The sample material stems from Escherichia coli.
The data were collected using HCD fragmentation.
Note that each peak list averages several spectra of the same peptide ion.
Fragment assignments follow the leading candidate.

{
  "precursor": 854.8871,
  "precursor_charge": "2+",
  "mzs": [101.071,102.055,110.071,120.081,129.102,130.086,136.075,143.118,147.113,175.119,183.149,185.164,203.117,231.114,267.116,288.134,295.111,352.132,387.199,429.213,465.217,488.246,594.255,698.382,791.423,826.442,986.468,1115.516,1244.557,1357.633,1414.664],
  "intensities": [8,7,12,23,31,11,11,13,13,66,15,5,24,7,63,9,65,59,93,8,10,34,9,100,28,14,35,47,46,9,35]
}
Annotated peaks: 101.071 -> immonium Q, 102.055 -> immonium E, 120.081 -> immonium F, 175.119 -> y1, 231.114 -> b2-CH4SO, 267.116 -> a2, 288.134 -> b3-CH4SO, 295.111 -> b2, 352.132 -> b3, 387.199 -> y3, 465.217 -> b4, 488.246 -> y4, 594.255 -> b5, 698.382 -> y6, 826.442 -> y7, 986.468 -> y8, 1115.516 -> y9, 1244.557 -> y10, 1357.633 -> y11, 1414.664 -> y12
Candidate sequences:
- M[Oxidation]FGLEEC[Carbamidomethyl]QPLTPDR, 0.99
Species: Escherichia coli; Order taken from the database: M1-F2, P9-L10, P12-D13